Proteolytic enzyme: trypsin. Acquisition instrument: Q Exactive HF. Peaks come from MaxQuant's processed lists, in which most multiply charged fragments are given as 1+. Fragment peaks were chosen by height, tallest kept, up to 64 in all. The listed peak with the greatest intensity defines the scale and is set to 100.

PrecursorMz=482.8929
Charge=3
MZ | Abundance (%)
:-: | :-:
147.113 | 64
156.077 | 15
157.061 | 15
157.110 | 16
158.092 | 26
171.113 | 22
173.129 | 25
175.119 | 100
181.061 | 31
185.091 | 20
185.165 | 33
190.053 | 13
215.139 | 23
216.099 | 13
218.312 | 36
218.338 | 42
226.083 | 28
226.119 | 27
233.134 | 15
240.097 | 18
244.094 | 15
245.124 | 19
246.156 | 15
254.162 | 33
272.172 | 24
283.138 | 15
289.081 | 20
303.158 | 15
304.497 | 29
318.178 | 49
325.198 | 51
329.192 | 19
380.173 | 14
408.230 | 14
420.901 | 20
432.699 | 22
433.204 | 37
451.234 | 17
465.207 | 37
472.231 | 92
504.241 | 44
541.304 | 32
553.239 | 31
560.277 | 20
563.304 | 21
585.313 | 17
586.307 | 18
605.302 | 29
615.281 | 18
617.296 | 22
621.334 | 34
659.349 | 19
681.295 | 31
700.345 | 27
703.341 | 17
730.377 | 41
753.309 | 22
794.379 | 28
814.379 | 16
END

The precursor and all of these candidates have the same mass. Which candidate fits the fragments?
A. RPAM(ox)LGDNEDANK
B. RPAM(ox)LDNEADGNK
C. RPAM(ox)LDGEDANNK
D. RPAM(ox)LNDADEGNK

Select B (RPAM(ox)LDNEADGNK). The matched b and y ions number 5 for A, 10 for B, 6 for C and 7 for D.

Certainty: 99%
Ions assigned: b4 472.231, y1 147.113, b3 325.198, y3 318.178, y5 504.241, y4 433.204, b2 254.162, b6 700.345, y6-H2O 615.281, b5 585.313, b7 814.379, internal-ADG 244.094